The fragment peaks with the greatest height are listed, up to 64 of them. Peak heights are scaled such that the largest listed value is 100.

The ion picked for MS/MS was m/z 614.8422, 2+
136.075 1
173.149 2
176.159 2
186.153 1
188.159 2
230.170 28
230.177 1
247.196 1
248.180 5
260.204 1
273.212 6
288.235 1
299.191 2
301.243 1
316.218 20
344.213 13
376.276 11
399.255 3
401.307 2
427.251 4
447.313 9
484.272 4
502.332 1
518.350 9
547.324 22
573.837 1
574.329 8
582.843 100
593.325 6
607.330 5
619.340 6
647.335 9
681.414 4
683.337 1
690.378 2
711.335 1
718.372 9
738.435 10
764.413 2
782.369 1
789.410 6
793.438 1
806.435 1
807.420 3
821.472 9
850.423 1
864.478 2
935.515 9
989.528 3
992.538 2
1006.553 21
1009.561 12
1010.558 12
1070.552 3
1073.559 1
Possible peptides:
  [TMT6plex]-NM[Oxidation]GYAAK[TMT6plex] [confident]
Mods: a TMT 6/10/11-plex tag on the N-terminus, oxidation on M2 and a TMT 6/10/11-plex tag on K7
Chemical formula: C48[13C]8H91N11[15N]2O15S
Theoretical neutral mass: 1227.6687 Da
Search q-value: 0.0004
Fragment assignments: 136.075 [immonium Y], 230.170 [tag ion], 316.218 [a1], 344.213 [b1], 376.276 [y1], 427.251 [b2-CH4SO], 447.313 [y2], 484.272 [b3-CH4SO], 518.350 [y3], 582.843 [p-CH4SO++], 647.335 [b4-CH4SO], 681.414 [y4], 683.337 [a4], 711.335 [b4], 718.372 [b5-CH4SO], 738.435 [y5], 782.369 [b5], 789.410 [b6-CH4SO], 821.472 [y6-CH4SO]

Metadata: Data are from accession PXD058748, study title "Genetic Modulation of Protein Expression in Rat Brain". Taxon: Rattus norvegicus. Digested with trypsin. Acquisition details: instrument Orbitrap Fusion, fragmentation HCD.